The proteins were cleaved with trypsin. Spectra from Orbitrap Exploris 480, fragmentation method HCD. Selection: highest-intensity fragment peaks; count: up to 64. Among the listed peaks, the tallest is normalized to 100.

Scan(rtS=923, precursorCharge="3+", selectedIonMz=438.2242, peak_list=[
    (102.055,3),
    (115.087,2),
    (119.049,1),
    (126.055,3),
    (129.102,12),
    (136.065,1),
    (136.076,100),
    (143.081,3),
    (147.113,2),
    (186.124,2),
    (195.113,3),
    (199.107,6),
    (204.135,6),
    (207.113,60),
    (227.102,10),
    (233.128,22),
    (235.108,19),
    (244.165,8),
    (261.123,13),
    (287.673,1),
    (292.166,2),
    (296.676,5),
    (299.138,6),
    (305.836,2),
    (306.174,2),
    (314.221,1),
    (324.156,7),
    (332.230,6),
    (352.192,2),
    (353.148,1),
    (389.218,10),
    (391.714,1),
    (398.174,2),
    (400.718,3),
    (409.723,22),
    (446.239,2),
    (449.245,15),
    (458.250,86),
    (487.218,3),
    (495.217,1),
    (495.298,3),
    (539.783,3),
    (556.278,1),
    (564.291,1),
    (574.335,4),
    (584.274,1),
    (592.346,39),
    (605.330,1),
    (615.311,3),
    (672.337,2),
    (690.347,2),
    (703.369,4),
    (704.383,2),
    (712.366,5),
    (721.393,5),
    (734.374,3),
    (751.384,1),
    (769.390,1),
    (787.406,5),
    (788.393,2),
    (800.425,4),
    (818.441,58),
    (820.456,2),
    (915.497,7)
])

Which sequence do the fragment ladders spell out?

At charge 3+, a precursor m/z of 438.2242 gives a neutral mass of 1311.651 Da.

Starting from water plus a proton (19.018), the y series reads from the C-terminus:
y1 147.113: +128.095 = K
y2 204.135: +57.022 = G
y3 332.230: +128.095 = K
y4 495.298: +163.068 = Y
y5 592.346: +97.048 = P
y6 721.393: +129.047 = E
y7 818.441: +97.048 = P
y8 915.497: +97.056 = P
How far from the last y ion to MH+? 397.16 = an open gap

With a proton (1.007) as the starting point, the b ladder from the N-terminus reads:
b2 235.108: +234.101 = possibly A + Y, or F + S, or H + P
b3 398.174: +163.066 = Y
b4 495.217: +97.043 = P

These steps get as far as <234.101>YPPEPYKGK, leaving the gaps open.

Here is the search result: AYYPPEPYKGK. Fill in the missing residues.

234.101: AY, 234.100 by calculation
The whole peptide comes to 1311.650 Da, against 1311.651 measured.

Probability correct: 99%
Peak assignments: y1 = 147.113 | y2 = 204.135 | y3 = 332.230 | y4 = 495.298 | y5 = 592.346 | y5(2+) = 296.676 | y6 = 721.393 | y7 = 818.441 | y7(2+) = 409.723 | y8 = 915.497 | y8(2+) = 458.250 | y8(3+) = 305.836 | y9(2+) = 539.783 | b2 = 235.108 | b3 = 398.174 | b4 = 495.217 | y1-H2O = 129.102 | y2-H2O = 186.124 | y3-H2O = 314.221 | y6-H2O = 703.369 | y6-H2O(2+) = 352.192 | y7-H2O = 800.425 | y7-H2O(2+) = 400.718 | y8-H2O(2+) = 449.245 | a2 = 207.113 | int(PP) = 195.113 | int(PE-CO) = 199.107 | int(PE) = 227.102 | int(YP-CO) = 233.128 | int(YP) = 261.123 | int(YK) = 292.166 | int(PPE) = 324.156 | int(PYK) = 389.218 | int(PYKG) = 446.239 | int(YPPE) = 487.218 | int(PPEPY) = 584.274 | int(PEPYK) = 615.311 | int(PEPYKG) = 672.337 | int(PPEPYK) = 712.366 | imm. E = 102.055 | imm. Y = 136.076